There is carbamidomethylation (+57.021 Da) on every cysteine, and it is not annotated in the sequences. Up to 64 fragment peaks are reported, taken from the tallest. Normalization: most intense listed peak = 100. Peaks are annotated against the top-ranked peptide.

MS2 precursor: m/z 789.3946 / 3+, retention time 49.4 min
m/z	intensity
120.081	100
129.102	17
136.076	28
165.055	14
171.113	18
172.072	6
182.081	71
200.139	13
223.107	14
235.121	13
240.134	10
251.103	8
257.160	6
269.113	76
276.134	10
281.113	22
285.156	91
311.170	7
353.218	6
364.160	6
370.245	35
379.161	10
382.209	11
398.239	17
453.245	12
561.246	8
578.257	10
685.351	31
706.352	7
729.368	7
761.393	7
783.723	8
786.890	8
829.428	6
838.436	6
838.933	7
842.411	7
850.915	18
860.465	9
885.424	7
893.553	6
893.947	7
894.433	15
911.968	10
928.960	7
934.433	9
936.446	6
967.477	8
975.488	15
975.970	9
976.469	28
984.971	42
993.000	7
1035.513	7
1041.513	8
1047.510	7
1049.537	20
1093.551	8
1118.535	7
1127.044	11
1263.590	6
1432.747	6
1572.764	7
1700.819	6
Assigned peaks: y1 (182.081), y2 (269.113), y7 (934.433), y8 (1047.510), y10 (1263.590), y15(2+) (936.446), y16(2+) (984.971), y17(2+) (1041.513), y19(2+) (1127.044), b2 (171.113), b3 (285.156), b4 (398.239), b7 (761.393), b8 (860.465), b9 (975.488), b13 (1432.747), b15(2+) (838.436), b16(2+) (911.968), b18(2+) (1049.537), y2-H2O (251.103), y3-H2O (379.161), y16-H2O(2+) (975.970), y19-NH3(2+) (1118.535), b15-H2O(2+) (829.428), a3 (257.160), a4 (370.245), prec-NH3(3+) (783.723), int(GN) (172.072), int(PH) (235.121), int(FQ) (276.134), int(PHE) (364.160), int(GNLP) (382.209), int(PHEVD) (578.257), int(PHEVDK) (706.352), immonium F (120.081), immonium Y (136.076), b15(2+) iso1 (838.933)
Peptide: IGNLPHEVDKSELKDFFQSY
Confidence: 99%
Modifications: none | Molecular formula: C108H160N26O34 | Calculated monoisotopic mass: 2365.1590 Da | Backbone bonds with an ion: 15 of 19 | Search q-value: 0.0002 | Protein: Ras GTPase-activating protein-binding protein 1 (G3BP1, Q13283) | Residues: 344-363 | Taxon: Homo sapiens | Order taken from the database: H6-E7, S11-E12, K14-D15, F17-Q18

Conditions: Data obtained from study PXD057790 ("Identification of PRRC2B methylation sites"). Sample: Homo sapiens. Sample details: strain: HEK 293T; extract: chymotrypsin digest. Proteolysis was carried out with chymotrypsin. Note that the data were acquired on Q Exactive with HCD fragmentation.